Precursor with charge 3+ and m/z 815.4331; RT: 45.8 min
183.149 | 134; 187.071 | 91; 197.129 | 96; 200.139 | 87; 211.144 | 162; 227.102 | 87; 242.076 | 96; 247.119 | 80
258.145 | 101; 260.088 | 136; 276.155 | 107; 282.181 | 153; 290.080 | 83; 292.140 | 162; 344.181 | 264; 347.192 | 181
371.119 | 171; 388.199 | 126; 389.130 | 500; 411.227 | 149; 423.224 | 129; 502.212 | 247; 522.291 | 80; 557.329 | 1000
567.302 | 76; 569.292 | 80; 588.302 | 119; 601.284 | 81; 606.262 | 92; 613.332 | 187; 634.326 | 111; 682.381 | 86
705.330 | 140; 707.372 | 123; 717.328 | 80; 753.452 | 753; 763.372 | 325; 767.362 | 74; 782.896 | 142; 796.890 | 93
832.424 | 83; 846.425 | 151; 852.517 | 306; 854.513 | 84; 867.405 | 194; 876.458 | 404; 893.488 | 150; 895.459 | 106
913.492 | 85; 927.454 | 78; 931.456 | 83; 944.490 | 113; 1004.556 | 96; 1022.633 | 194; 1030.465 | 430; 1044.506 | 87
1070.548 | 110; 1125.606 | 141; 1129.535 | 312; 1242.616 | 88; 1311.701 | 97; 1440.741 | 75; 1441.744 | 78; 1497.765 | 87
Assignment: H[+57.0215]PLTQELKEC[+57.0215]EGIVPVPLAEK
Confidence: 0.60
Competing matches: [+57.0215]-HPLTQELKEC[+57.0215]EGIVPVPLAEK, 0.30
Localization is not certain.
Protein: Small ribosomal subunit protein bS6m (MRPS6, P82932); Organism: Homo sapiens; Measured neutral mass: 2443.277 Da
Labelled peaks (first sequence): y5 at 557.329; y7 at 753.452; b7 at 876.458; b6 at 763.372; y8 at 852.517; y10 at 1022.633; y3 at 347.192; int(PL) at 211.144; b2 at 292.140; int(PLA) at 282.181; b14++ at 846.425; int(PLAE) at 411.227; y20++ at 1125.606; int(PL-CO) at 183.149; b16++ at 944.490; b5 at 634.326; y2 at 276.155; y2-H2O at 258.145; y12 at 1311.701; int(VP) at 197.129; b8 at 1004.556; b13++ at 796.890; int(EG) at 187.071; int(PLTQEL) at 682.381; int(EC[+57.0215]) at 290.080; int(PLTQE) at 569.292; y13 isotope at 1441.744; b9++ at 567.302; y13 at 1440.741

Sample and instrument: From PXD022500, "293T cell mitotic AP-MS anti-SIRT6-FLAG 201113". The sample is from Homo sapiens. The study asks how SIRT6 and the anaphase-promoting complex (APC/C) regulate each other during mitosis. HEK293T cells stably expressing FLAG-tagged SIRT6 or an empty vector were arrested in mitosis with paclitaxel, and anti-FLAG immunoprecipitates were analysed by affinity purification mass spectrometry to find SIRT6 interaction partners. Experimental condition: strain: HEK293T; material: cells; treatment: paclitaxel (mitotic arrest); time: mitosis; medium: DMEM with 10% fetal bovine serum; extract: anti-FLAG immunoprecipitation, in-gel digest. Proteolysis was carried out with trypsin. Spectra were recorded on Q Exactive HF using HCD fragmentation.